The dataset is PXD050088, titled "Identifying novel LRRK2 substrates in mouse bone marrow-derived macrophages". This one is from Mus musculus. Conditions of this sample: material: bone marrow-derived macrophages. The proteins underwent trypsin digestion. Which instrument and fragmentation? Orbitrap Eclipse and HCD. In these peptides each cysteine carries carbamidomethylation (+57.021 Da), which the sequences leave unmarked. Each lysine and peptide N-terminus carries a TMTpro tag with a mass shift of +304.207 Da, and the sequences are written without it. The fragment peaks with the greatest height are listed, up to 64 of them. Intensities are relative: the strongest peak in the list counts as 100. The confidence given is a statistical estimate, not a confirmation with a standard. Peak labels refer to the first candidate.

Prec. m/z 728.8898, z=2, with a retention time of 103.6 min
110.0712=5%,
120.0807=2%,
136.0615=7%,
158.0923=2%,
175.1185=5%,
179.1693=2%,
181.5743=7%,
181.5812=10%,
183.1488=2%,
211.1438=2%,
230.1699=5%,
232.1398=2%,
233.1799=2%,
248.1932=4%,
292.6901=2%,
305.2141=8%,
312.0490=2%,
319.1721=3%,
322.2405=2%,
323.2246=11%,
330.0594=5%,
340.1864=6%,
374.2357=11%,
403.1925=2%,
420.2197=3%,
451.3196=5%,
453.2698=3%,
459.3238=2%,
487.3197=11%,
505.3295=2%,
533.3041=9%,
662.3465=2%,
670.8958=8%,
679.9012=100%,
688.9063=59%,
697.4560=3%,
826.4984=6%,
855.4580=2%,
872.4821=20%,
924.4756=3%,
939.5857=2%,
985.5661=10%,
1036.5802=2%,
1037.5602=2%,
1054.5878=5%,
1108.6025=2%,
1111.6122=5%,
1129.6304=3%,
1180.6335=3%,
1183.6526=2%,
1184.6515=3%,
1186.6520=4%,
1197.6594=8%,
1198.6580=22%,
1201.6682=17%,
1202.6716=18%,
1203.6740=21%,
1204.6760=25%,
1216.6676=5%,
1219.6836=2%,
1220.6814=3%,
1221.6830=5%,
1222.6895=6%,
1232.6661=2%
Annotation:
y1 +R: 175.1185
y2 +G: 232.1398
y3 +S: 319.1721
y4 +T: 420.2197
y5 +I: 533.3041
y6 +E: 662.3465
y8 +PL: 872.4821
y9 +L: 985.5661
b5: 924.4756
b6 +I: 1037.5602
y1-NH3: 158.0923
y4-NH3: 403.1925
y8-NH3: 855.4580
b2-H3PO4: 487.3197
b4-H3PO4: 697.4560
b5-H3PO4: 826.4984
b6-H3PO4: 939.5857
precursor-H3PO4(2+): 679.9012
internal-PLE: 340.1864
internal-LPLE: 453.2698
tag ion: 305.2141
What it could be:
#1 S[+79.9663]LPLEITSGR (firm)
Mods: phosphorylation on S1
Chemical formula: C54[13C]7H107N14[15N]2O22P
Share of listed intensity explained: 39%
Bond coverage: 8 of 9
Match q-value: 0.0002
From protein: Myosin IF (Myo1f, Q8CG29)
Position in protein: 966-975
Observed mass: 1455.765 Da
Residues the ladder does not order: P3-L4